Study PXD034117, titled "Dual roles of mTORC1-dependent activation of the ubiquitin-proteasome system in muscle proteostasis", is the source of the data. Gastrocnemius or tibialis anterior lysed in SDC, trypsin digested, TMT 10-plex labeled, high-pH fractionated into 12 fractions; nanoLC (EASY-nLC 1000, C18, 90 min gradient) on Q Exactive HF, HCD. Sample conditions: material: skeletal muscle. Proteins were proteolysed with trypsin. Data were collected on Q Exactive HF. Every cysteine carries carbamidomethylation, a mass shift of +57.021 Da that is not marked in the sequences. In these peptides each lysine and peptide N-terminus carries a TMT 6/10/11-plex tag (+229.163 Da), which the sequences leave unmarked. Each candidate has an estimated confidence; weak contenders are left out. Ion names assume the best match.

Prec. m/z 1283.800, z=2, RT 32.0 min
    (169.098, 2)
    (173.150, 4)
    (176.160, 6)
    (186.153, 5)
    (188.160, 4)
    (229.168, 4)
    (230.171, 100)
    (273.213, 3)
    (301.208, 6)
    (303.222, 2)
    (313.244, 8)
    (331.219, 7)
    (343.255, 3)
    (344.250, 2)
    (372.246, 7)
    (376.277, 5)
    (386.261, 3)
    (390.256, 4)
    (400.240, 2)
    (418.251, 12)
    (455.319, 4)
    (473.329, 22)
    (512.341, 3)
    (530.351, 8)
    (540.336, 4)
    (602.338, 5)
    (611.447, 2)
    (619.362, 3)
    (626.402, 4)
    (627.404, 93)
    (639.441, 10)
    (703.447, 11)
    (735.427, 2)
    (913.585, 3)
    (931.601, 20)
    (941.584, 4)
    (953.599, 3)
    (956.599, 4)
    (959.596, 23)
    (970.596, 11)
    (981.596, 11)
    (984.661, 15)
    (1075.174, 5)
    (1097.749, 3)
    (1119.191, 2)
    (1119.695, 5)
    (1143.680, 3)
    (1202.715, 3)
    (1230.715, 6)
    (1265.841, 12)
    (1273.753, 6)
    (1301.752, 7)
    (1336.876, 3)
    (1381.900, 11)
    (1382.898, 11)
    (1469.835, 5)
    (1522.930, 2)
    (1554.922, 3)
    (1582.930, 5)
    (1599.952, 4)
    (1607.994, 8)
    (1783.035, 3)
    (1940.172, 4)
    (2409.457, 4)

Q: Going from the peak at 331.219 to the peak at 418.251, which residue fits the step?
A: The gap equals 87.032 and corresponds to serine (S), which has a residue mass of 87.032.

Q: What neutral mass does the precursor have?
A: The m/z less the proton mass (1.00728), all multiplied by 2, is 2565.585 Da.

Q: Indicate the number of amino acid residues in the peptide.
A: Peptide length = 17 residues.

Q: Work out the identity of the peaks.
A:
y1	376.28
y2	473.33
y3	530.35
y4	627.40
y5	984.66
y6	1097.75
y8	1265.84
y9	1336.88
y12	1607.99
y15^2	1075.17
b1	331.22
b2	418.25
b4	602.34
b5	959.60
b7	1143.68
b8	1230.72
b9	1301.75
b11	1469.84
b11^2	735.43
b12	1582.93
b13	1940.17
b13^2	970.60
y2-H2O	455.32
y3-H2O	512.34
y10-H2O^2	703.45
b2-H2O	400.24
b5-H2O	941.58
a1	303.22
a2	390.26
a5	931.60
a8	1202.72
a9	1273.75
a12	1554.92
int AP	169.10
int PALK	639.44
cleaved tag	230.17

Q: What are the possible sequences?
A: TSPSKPSSAPALKPGPK
Confidence in the match: near certain

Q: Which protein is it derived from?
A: Microtubule-associated protein 4 (Map4, P27546), residues 759 to 775.

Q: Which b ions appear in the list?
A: b1, b2, b4, b5, b7, b8, b9, b11, b12 and b13.

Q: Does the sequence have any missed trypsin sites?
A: Count: 0.

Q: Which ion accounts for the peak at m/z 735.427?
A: That's b11^2 at m/z 735.427, in other words the first 11 residues (TSPSKPSSAPA), charge 2+.